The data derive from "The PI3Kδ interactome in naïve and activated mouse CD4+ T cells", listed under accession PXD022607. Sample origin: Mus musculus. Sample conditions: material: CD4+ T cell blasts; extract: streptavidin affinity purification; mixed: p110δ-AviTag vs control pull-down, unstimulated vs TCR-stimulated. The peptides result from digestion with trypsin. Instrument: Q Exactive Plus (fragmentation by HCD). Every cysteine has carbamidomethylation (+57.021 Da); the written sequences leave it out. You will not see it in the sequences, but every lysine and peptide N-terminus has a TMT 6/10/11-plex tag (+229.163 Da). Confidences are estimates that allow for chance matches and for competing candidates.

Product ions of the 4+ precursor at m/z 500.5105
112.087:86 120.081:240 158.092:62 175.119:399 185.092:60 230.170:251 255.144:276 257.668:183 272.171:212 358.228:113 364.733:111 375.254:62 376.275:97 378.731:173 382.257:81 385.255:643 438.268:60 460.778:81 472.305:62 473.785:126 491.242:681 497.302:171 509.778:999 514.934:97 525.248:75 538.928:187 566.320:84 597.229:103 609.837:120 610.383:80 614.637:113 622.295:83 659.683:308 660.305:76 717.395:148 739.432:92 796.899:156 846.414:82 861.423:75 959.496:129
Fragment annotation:
509.78	b6^2+
491.24	y8^2+
385.26	y3
175.12	y1
255.14	y2-NH3
230.17	cleaved tag
120.08	F immonium
272.17	y2
257.67	b2^2+
378.73	b4^2+
497.30	b2-NH3
609.84	b8^2+
358.23	b1
739.43	b4-NH3
112.09	R-NH3 immonium
566.32	b7^2+
622.30	y10^2+
610.38	b3-NH3
158.09	y1-NH3
ID: QRLEFDISVCDLPR plus a sodium ion in place of a proton (+21.982 Da), site not determined (confidence 90%)
Precursor neutral mass: 1998.013 Da